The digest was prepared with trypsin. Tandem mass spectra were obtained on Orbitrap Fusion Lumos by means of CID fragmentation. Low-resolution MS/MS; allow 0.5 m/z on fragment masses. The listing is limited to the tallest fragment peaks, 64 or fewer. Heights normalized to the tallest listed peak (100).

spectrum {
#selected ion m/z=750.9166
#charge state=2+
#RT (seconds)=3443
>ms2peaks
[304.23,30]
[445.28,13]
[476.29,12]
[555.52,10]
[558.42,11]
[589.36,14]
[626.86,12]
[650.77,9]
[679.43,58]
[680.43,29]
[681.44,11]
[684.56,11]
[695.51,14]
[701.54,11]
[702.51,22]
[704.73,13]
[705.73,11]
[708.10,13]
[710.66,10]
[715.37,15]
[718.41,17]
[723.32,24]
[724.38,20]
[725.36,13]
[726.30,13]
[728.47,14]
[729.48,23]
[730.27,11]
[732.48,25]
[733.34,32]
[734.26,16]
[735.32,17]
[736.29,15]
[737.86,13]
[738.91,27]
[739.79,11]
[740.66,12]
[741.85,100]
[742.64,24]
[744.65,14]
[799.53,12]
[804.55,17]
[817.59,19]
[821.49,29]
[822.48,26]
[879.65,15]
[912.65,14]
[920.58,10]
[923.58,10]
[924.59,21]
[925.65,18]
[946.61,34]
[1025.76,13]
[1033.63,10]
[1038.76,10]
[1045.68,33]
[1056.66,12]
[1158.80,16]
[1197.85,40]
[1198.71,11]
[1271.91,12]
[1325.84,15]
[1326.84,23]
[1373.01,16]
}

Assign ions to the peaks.
304.23	y2 +ER
476.29	y4 +GD
589.36	y5 +L
702.51	y6 +I
817.59	y7 +D
946.61	y8 +E
1045.68	y9 +V
1158.80	y10 +L
1271.91	y11 +L
1373.01	y12 +T
555.52	b5
684.56	b6 +E
912.65	b8 +DI
1025.76	b9 +L
1197.85	b11 +GD
1326.84	b12 +E
799.53	b7 or y7-H2O
741.85	p-H2O 2+
1198.71	b11 13C

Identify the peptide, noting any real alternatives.
KTLLVEDILGDER (firm)

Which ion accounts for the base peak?
m/z 741.85 is labelled p-H2O 2+, which refers to the whole peptide after loss of water.

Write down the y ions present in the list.
y2, y4, y5, y6, y7, y8, y9, y10, y11 and y12.

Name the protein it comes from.
cAMP and cAMP-inhibited cGMP 3',5'-cyclic phosphodiesterase 10A (Pde10a, Q8CA95), residues 164 to 176; number of other genes with the same peptide: 1.

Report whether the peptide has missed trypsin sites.
missed=1; after K1.